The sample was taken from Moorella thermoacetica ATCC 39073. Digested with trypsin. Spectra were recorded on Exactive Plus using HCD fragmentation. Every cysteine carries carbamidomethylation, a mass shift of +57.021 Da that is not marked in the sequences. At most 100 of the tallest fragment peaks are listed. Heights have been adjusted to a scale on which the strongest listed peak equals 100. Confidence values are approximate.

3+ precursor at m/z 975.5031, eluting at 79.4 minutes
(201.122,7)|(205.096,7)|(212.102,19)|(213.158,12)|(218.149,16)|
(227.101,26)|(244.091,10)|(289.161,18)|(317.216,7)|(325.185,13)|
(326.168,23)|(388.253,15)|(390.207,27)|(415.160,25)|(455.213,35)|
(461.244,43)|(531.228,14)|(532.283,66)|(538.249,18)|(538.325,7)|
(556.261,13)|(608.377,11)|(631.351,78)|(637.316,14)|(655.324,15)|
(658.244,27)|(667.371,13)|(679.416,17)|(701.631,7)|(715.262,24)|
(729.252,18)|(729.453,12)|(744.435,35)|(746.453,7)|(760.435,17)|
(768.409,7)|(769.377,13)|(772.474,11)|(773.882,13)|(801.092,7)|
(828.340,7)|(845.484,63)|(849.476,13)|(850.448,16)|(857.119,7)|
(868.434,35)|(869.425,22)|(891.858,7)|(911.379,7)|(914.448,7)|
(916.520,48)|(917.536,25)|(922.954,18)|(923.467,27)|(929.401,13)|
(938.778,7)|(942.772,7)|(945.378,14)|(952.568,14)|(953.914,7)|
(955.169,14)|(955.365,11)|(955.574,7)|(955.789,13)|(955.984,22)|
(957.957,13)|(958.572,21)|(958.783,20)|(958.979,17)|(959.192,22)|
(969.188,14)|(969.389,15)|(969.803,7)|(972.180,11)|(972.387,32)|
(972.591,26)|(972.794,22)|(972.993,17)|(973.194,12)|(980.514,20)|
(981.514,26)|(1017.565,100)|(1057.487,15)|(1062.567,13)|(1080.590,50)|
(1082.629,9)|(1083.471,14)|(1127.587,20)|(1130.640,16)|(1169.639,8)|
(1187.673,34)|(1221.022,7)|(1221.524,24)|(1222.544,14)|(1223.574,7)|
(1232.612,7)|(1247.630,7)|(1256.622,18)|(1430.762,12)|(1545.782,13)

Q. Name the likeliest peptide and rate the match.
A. VLPEVETVNVPMADGGEGLTATLVAATGGR (99%)

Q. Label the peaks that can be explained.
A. 289.161 is y3+ | 390.207 is y4+ | 461.244 is y5+ | 532.283 is y6+ | 631.351 is y7+ | 744.435 is y8+ | 845.484 is y9+ | 916.520 is y10+ | 1017.565 is y11+ | 1130.640 is y12+ | 1187.673 is y13+ | 1430.762 is y16+ | 1545.782 is y17+ | 922.954 is y20++ | 213.158 is b2+ | 538.325 is b5+ | 667.371 is b6+ | 768.409 is b7+ | 981.514 is b9+ | 1080.590 is b10+ | 914.448 is y20-NH3++ | 849.476 is b8-H2O+ | 1062.567 is b10-H2O+ | 244.091 is internal ADG | 326.168 is internal PEV | 415.160 is internal PMAD | 455.213 is internal PEVE | 556.261 is internal PEVET | 655.324 is internal PEVETV
Probable co-eluting peptide: QGHGPAWASSLFEDNAEFGYGMALAVAK/3 at m/z 975.46, with 218.149 is y2+ | 317.216 is y3+ | 388.253 is y4+ | 760.435 is y8+ | 980.514 is y10+ | 1127.587 is y11+